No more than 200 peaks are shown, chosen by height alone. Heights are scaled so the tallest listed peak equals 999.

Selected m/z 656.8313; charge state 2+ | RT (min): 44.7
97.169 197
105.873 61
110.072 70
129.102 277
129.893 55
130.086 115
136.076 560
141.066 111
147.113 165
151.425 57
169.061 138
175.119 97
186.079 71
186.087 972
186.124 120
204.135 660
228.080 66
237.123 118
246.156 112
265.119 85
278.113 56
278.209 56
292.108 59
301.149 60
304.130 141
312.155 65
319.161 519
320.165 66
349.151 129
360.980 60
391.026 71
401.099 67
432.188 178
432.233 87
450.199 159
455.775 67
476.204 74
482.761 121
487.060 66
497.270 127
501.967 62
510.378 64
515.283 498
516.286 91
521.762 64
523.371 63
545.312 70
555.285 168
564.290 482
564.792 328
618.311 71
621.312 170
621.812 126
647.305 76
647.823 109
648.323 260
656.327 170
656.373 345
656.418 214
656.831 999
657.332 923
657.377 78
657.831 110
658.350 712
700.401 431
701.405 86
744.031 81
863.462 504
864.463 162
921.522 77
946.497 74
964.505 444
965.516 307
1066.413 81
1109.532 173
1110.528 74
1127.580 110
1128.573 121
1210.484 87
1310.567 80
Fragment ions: 656.831 is p++; 186.087 is b2+; 657.332 is p++ M+1; 204.135 is y2+; 136.076 is Imm-Y; 319.161 is y3+; 863.462 is y8+; 515.283 is y5+; 564.290 is y10++; 964.505 is y9+; 700.401 is y7+; 564.792 is y10++ M+1; 965.516 is y9+ M+1; 129.102 is y1-H2O+; 648.323 is p-NH3++; 432.188 is b4-H2O+; 1109.532 is b10+; 621.312 is y11++; 555.285 is y10-H2O++; 147.113 is y1+; 864.463 is y8+ M+1; 450.199 is b4+; 169.061 is b2-NH3+; 349.151 is b3+; 621.812 is y11++ M+1; 482.761 is y9++; 1128.573 is y10+ M+1; 186.124 is y2-H2O+; 237.123 is YT-CO internal; 130.086 is y1-NH3+; 1127.580 is y10+; 657.831 is p++ M+2; 647.823 is p-H2O++; 516.286 is y5+ M+1; 432.233 is y8++; 701.405 is y7+ M+1; 265.119 is YT internal; 1110.528 is b10+ M+1; 946.497 is y9-H2O+; 320.165 is y3+ M+1; 312.155 is PVN(deam) internal; 301.149 is y3-H2O+; 278.113 is NY internal
Sequence: ANYTYGKPVN(deam)GK (99%)
Mods: deamidation on N10
Formula: C59H89N15O19
Calculated mass: 1311.6459 Da
Error: +1.6 ppm
Share of listed intensity explained: 74%
Bonds covered: 9 of 11
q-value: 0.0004
Order not shown by the fragments: G6-K7, P8-V9

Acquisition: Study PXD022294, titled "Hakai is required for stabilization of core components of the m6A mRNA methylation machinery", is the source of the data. The biological material was derived from Drosophila melanogaster. Conditions of this sample: strain: S2R+; material: cells; genotype: control knockdown (lacZ dsRNA). Proteins were subjected to digestion with trypsin. The peptide ions were fragmented by HCD; the mass spectrometer was Q Exactive Plus.